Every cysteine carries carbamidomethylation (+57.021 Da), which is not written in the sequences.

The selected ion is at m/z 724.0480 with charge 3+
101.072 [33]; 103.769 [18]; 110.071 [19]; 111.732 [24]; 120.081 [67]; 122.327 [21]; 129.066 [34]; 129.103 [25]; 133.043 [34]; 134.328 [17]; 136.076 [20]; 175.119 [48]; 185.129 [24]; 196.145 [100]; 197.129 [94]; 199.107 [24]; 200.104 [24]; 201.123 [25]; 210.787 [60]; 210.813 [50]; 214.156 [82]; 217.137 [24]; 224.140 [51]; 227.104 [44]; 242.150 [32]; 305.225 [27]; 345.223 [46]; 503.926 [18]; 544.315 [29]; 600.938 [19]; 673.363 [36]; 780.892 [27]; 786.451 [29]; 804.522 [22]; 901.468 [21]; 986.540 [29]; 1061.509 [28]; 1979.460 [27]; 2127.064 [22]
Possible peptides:
1) QLALAIRDEVCDLEQAGIR, probability 0.90
Molecular formula: C91H156N28O31S
Error: +0.4 ppm
Explained intensity: 34%
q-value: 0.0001
Source protein: 5-methyltetrahydropteroyltriglutamate--homocysteine methyltransferase (metE, Q0K0V6)
Position in protein: 577-595
Species: Cupriavidus necator
Measured neutral mass: 2169.122 Da
Fragment assignments: {"a1": 101.072, "imm. C(cam)": 133.043, "y1": 175.119, "a2": 214.156, "b2-H2O": 224.140, "b2": 242.150, "y3": 345.223, "y5": 544.315, "y6": 673.363, "y7": 786.451, "y8": 901.468, "y9": 1061.509}

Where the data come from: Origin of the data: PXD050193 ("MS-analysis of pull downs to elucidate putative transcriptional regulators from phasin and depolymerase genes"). The sample analysed here came from Cupriavidus necator H16. Sample conditions: strain: Re2058/pCB113 (derived from H16); material: promoter pull-down eluate from crude protein extract; medium: mineral salts medium with canola oil and urea; treatment: promoter DNA pull-down. Digestion protease: trypsin. The instrument used was Q Exactive HF. Fragment peaks have been charge-reduced to 1+ wherever their charge could be determined.